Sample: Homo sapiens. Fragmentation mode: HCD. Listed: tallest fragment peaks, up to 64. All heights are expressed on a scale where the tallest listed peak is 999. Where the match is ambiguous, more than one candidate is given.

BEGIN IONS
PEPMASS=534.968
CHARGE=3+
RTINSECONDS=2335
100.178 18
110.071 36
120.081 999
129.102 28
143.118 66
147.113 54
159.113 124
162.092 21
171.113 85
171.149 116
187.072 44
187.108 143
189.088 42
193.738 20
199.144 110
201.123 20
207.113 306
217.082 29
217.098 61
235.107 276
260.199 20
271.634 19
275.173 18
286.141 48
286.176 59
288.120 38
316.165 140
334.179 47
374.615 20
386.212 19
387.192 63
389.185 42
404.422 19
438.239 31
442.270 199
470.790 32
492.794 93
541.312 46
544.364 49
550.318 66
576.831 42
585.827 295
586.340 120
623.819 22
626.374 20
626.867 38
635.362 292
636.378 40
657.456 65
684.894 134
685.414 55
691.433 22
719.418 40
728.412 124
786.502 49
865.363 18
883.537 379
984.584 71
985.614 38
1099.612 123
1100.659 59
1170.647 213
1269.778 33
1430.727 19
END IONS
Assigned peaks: 120.081 [immonium F]; 129.102 [y1-H2O]; 143.118 [int VA-CO]; 147.113 [y1]; 159.113 [int SV-CO]; 171.113 [int VA]; 171.149 [int VV-CO]; 187.072 [int AD]; 187.108 [int SV]; 189.088 [int DT-CO]; 199.144 [int VV]; 207.113 [a2]; 217.082 [int DT]; 217.098 [b2-H2O]; 235.107 [b2]; 260.199 [y2]; 286.141 [int VAD]; 286.176 [int SVV]; 288.120 [int ADT]; 316.165 [b3-H2O]; 334.179 [b3]; 442.270 [y7++]; 492.794 [y8++]; 541.312 [y9-H2O++]; 544.364 [y4]; 576.831 [y10-H2O++]; 585.827 [y10++]; 635.362 [y11++]; 684.894 [y12++]; 728.412 [y13++]; 883.537 [y7]; 984.584 [y8]; 1099.612 [y9]; 1170.647 [y10]
ID: FSVVADTPELQRIK 99%
Intensity explained: 82%
Bonds covered: 10 of 13
Protein: LIM and SH3 domain protein 1 (LASP1, Q14847)
Position in protein: 98-111
Organism: Homo sapiens
Measured neutral mass: 1601.882 Da
Stretches of unproven order: P8-L10, Q11-R12